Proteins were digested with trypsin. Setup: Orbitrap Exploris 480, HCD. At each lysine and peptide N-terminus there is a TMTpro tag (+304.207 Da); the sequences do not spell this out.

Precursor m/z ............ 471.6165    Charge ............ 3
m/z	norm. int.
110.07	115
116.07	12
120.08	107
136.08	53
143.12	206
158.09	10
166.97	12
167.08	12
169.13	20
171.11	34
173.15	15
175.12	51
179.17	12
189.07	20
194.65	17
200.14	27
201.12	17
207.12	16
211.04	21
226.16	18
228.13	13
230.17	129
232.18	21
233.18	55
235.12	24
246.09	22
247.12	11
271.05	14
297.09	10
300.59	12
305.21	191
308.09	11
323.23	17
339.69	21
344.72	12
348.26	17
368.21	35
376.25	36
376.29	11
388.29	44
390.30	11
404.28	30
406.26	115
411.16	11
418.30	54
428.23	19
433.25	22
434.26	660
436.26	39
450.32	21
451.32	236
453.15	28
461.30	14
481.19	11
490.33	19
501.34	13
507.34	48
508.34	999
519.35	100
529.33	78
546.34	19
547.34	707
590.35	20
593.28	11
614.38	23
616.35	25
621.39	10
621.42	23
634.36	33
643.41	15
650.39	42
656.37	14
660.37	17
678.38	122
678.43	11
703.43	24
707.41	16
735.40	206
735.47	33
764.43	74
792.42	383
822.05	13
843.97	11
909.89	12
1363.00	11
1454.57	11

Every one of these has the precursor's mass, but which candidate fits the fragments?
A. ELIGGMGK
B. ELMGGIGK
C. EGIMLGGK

Option B: ELMGGIGK.

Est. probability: 99%
Peak labels: 508.34 [y2]; 547.34 [b2]; 434.26 [b1]; 792.42 [b5]; 451.32 [y1]; 143.12 [int. GI-CO]; 735.40 [b4]; 305.21 [cleaved tag]; 678.38 [b3]; 406.26 [a1]; 519.35 [a2]; 529.33 [b2-H2O]; 764.43 [a5]; 650.39 [a3]; 171.11 [int. GI]; 735.47 [y5]; 621.42 [y3]; 246.09 [int. MGG]; 189.07 [int. MG]; 490.33 [y2-H2O]; 226.16 [y1^2+]; 660.37 [b3-H2O]; 707.41 [a4]; 228.13 [int. GGI]